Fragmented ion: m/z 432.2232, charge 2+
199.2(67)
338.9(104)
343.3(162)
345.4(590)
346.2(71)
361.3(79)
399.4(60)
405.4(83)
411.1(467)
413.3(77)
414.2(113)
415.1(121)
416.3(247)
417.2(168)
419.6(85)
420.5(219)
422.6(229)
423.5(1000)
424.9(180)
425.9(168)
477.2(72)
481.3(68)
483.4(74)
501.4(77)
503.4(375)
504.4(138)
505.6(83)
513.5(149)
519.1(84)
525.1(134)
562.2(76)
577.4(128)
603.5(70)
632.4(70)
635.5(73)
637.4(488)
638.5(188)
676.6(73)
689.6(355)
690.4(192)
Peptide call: SSWSAIGR (prob. 0.99)
Modifications: none
Chemical formula: C37H58N12O12
Theoretical neutral mass: 862.4297 Da
Precursor error: +2.5 ppm
Explained intensity: 46%
Bonds covered: 5 of 7
Peak labels: 343.3 b3-18; 345.4 y3; 361.3 b3; 399.4 y4-17; 416.3 y4; 423.5 precursor-18^2; 501.4 b5-18; 503.4 y5; 504.4 y5 iso1; 632.4 b6; 689.6 y6; 690.4 y6 iso1

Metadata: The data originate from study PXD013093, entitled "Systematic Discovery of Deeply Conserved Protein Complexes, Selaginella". The origin of the sample is Selaginella moellendorffii. Experimental condition: run type: fraction series; material: green tissue; extract: native protein extract, size exclusion chromatography; fraction: SEC fraction 04. The proteins were cleaved with trypsin. The experiment used Orbitrap Fusion Lumos as its mass spectrometer. Expect fragment mass errors of up to 0.5 m/z.